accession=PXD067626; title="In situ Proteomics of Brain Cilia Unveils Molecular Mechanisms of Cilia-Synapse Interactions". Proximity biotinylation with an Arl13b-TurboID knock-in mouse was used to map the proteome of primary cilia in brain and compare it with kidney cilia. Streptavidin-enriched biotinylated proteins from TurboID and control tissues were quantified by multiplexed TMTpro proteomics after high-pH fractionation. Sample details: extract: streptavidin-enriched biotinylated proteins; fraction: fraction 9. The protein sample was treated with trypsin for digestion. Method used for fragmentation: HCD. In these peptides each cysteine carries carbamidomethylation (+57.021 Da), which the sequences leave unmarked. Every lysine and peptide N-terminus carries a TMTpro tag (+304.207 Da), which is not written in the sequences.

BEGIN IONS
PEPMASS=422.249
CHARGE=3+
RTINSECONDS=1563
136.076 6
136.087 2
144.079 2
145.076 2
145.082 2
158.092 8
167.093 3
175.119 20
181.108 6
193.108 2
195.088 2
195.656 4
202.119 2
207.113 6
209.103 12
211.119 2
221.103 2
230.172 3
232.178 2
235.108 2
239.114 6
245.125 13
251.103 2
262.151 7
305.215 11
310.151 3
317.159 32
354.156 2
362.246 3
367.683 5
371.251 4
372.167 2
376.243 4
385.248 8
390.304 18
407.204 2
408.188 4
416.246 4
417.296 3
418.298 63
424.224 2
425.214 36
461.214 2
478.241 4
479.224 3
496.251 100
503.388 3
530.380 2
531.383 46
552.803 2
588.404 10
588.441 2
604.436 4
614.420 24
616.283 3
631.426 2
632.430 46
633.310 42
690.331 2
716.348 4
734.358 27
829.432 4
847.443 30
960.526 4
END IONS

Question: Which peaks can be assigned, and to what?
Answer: 136.076 [immonium Y]; 158.092 [y1-NH3]; 175.119 [y1]; 181.108 [HA-CO internal]; 207.113 [AY-CO internal]; 209.103 [HA internal]; 211.119 [TH-CO internal]; 221.103 [TH-H2O internal]; 235.108 [AY internal]; 239.114 [TH internal]; 245.125 [y2-NH3]; 251.103 [YS internal]; 262.151 [y2]; 305.215 [intact tag]; 310.151 [THA internal]; 317.159 [y5²⁺]; 367.683 [y6²⁺]; 372.167 [HAY internal]; 376.243 [b4-H2O²⁺]; 385.248 [b4²⁺]; 390.304 [a1]; 407.204 [y3-H2O]; 408.188 [y3-NH3]; 416.246 [parent-H2O³⁺]; 418.298 [b1]; 424.224 [y7²⁺]; 425.214 [y3]; 478.241 [y4-H2O]; 479.224 [y4-NH3]; 496.251 [y4]; 503.388 [a2]; 531.383 [b2]; 604.436 [a3]; 614.420 [b3-H2O]; 616.283 [y5-NH3]; 632.430 [b3]; 633.310 [y5]; 716.348 [y6-H2O]; 734.358 [y6]; 829.432 [y7-H2O]; 847.443 [y7]

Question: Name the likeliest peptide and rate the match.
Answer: ILTHAYSR
Confidence: 99%
Next best: -

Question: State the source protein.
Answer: Translation initiation factor eIF2B subunit alpha (Eif2b1, Q99LC8), residues 125 to 132.